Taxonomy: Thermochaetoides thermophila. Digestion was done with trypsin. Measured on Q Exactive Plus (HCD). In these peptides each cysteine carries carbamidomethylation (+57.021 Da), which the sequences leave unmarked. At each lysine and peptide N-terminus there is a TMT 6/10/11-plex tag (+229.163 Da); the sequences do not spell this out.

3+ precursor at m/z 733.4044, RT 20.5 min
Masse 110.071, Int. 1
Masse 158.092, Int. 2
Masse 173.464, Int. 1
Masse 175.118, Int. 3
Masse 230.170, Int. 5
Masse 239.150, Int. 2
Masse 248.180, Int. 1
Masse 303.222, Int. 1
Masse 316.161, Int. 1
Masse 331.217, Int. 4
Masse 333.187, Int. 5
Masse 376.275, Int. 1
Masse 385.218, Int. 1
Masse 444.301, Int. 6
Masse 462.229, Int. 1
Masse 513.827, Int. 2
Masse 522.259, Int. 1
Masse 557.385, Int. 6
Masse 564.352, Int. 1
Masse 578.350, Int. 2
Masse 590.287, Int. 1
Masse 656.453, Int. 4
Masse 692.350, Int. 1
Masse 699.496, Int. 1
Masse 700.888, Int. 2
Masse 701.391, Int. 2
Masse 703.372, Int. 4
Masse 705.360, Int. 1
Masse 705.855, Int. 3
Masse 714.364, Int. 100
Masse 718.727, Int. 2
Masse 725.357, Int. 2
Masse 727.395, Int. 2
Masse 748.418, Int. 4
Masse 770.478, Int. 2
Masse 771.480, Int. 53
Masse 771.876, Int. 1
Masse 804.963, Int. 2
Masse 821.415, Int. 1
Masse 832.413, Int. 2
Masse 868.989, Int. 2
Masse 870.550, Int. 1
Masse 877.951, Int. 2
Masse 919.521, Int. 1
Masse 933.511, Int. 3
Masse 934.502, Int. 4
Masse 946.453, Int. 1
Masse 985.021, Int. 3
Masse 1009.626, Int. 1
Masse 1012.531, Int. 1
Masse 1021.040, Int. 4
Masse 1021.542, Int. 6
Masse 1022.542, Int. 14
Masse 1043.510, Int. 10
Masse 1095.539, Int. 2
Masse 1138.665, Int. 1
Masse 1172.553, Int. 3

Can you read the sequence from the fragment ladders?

Taking the precursor at m/z 733.4044 with its charge of 3+, we get a neutral mass of 2197.191 Da.

Starting from water plus a proton (19.018), the y series reads from the C-terminus:
y1 175.118: +156.100 = R
y3 333.187: +158.069 = a gap that fits A + S, or G + T (order open)
y4 462.229: +129.042 = E
y5 590.287: +128.058 = Q
y6 703.372: +113.085 = L/I
y7 832.413: +129.041 = E
y8 946.453: +114.040 = N
y9 1043.510: +97.057 = P
y10 1172.553: +129.043 = E
Spacing between the final y ion and MH+: 1025.65 = a gap of unknown composition

b series, reading in from the N-terminus, initial value a proton (1.007):
b1 331.217: +330.210 = T with the terminal +229.16
b2 444.301: +113.084 = L/I
b3 557.385: +113.084 = L/I
b4 656.453: +99.068 = V
b5 771.480: +115.027 = D
b6 870.550: +99.070 = V

Across the two ladders, b 870.550 to the complement of y 1172.553: 156.10 = R

Together the steps give TLLVDVREPNELQE<gap 158.069>R, with each open stretch written as its mass. Each L may be isoleucine.

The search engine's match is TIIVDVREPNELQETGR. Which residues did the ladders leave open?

158.069 Da is TG, whose residues add up to 158.069.
Total: 2197.191 Da calculated, 2197.191 Da from the precursor.

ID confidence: very high
Annotated peaks:
y1-NH3 158.09
y1 175.12
whole tag 230.17
a1 303.22
y3-NH3 316.16
b1 331.22
y3 333.19
int. VRE 385.22
b2 444.30
y4 462.23
b7^2 513.83
y9^2 522.26
b3 557.39
b8^2 578.35
y5 590.29
b4 656.45
y6 703.37
y12-H2O^2 705.36
y12-NH3^2 705.86
y12^2 714.36
p-H2O^3 727.40
b11^2 748.42
b5 771.48
y13^2 771.88
b12^2 804.96
y14^2 821.42
y7 832.41
b13^2 868.99
b6 870.55
y15^2 877.95
b14^2 933.51
y16^2 934.50
y8 946.45
b7-NH3 1009.63
y9 1043.51
b8-NH3 1138.67
y10 1172.55